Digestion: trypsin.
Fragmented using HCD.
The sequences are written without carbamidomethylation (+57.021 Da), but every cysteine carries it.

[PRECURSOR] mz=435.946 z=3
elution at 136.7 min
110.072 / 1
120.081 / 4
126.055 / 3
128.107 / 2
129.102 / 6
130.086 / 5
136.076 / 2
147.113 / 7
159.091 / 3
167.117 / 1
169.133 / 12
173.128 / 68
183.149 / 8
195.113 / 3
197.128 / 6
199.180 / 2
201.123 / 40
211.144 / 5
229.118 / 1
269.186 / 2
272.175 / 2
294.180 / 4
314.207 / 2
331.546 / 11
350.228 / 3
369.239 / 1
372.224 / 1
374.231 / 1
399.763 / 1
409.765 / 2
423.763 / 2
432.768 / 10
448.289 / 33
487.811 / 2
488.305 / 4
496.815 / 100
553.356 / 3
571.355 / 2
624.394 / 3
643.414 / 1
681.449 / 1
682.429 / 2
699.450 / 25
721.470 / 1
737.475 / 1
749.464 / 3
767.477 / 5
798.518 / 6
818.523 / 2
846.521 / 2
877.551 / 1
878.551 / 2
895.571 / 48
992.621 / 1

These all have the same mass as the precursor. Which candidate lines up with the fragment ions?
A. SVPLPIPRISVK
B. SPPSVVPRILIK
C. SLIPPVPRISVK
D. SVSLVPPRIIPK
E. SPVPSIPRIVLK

Answer: C

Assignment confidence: very strong
Peak labels: y1 = 147.113, y6 = 699.450, y6++ = 350.228, y7 = 798.518, y7++ = 399.763, y8 = 895.571, y8++ = 448.289, y9 = 992.621, y9++ = 496.815, y9+++ = 331.546, y10++ = 553.356, y10+++ = 369.239, b2 = 201.123, b3 = 314.207, y1-H2O = 129.102, y1-NH3 = 130.086, y6-NH3 = 682.429, y8-NH3 = 878.551, y9-H2O++ = 487.811, y9-NH3++ = 488.305, b11-H2O++ = 571.355, a2 = 173.128, int(PP-CO) = 167.117, int(PV-CO) = 169.133, int(IP-CO) = 183.149, int(PP) = 195.113, int(PV) = 197.128, int(IP) = 211.144, int(PPV) = 294.180